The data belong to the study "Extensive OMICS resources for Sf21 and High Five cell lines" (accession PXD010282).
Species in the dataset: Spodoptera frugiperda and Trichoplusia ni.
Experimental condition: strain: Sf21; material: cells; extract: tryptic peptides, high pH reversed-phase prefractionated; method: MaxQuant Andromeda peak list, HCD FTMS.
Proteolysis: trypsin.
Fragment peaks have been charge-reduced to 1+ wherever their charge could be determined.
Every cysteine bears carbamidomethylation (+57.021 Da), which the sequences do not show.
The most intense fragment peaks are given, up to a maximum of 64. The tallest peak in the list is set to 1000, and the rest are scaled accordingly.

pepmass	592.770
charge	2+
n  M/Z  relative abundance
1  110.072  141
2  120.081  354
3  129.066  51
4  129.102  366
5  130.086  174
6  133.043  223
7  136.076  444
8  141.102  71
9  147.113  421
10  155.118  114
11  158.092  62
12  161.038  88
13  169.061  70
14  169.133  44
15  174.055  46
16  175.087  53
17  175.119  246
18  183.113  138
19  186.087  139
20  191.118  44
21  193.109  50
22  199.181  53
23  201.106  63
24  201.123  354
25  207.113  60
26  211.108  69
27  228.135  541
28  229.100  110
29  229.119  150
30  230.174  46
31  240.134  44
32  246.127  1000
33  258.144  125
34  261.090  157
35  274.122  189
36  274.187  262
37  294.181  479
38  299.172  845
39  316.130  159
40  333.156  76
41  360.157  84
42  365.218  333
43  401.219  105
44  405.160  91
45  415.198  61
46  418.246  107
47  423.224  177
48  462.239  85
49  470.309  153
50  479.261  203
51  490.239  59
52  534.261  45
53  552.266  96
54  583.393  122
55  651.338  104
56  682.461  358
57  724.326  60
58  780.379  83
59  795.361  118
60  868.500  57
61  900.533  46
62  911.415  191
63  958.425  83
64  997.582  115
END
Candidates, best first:
* CLMEVEFEK (confidence 0.99)
Elemental formula: C51H81N11O17S2
Monoisotopic mass: 1183.5253 Da
Share of listed intensity explained: 34%
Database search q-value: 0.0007
Neutral mass: 1183.525 Da
Order taken from the database: C1-L2, F7-E8
Annotation:
120.081,F immonium
129.102,y1-18
130.086,y1-17
133.043,a1
147.113,y1
246.127,a2
258.144,y2-18
274.122,b2
360.157,int MEV
405.160,b3
423.224,y3
534.261,y4-18
552.266,y4
651.338,y5
780.379,y6
911.415,y7